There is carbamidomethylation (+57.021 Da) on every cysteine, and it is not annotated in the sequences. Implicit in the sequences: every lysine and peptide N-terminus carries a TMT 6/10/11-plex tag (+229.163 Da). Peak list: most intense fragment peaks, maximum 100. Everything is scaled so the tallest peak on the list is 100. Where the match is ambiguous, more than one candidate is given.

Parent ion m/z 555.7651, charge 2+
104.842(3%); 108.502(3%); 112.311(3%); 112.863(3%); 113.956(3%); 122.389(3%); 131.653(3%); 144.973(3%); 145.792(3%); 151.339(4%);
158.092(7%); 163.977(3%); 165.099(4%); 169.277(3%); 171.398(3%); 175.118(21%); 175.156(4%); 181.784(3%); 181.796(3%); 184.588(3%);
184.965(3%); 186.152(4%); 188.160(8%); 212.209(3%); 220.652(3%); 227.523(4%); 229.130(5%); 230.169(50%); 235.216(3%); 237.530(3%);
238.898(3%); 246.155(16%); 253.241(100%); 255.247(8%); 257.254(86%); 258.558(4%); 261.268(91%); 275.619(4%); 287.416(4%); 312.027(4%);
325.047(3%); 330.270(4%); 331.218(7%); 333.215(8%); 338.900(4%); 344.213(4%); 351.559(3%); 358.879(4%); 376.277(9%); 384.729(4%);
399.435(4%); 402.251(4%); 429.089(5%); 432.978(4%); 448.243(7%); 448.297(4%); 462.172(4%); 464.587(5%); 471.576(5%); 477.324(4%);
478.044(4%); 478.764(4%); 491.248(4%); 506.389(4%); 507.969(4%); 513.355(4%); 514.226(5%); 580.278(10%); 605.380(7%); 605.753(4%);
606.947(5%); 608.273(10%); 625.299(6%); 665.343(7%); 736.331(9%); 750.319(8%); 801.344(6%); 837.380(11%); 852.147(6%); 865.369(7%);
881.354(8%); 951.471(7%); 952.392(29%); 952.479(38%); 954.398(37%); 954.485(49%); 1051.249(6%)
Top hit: MSCQEAR [90%]
Calculated mass: 1109.5161 Da | Precursor error: -0.4 ppm | Bonds covered: 6 of 6 | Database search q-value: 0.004 | Source protein: DUF4476 domain-containing protein (MGAL_10B066560, A0A8B6H7A5) | Protein's organism: Mytilus galloprovincialis | Measured neutral mass: 1109.516 Da
Explained peaks:
| m/z | ion |
|---|---|
| 158.092 | y1-NH3+ |
| 175.118 | y1+ |
| 229.130 | y2-NH3+ |
| 230.169 | whole tag |
| 246.155 | y2+ |
| 333.215 | a1+ |
| 448.243 | b2+ |
| 580.278 | a3+ |
| 608.273 | b3+ |
| 736.331 | b4+ |
| 750.319 | y6+ |
| 837.380 | a5+ |
| 865.369 | b5+ |

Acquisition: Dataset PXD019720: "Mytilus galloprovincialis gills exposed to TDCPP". The sample is from Mytilus galloprovincialis. Peptides were generated by digestion with trypsin. Measured on LTQ Orbitrap Elite.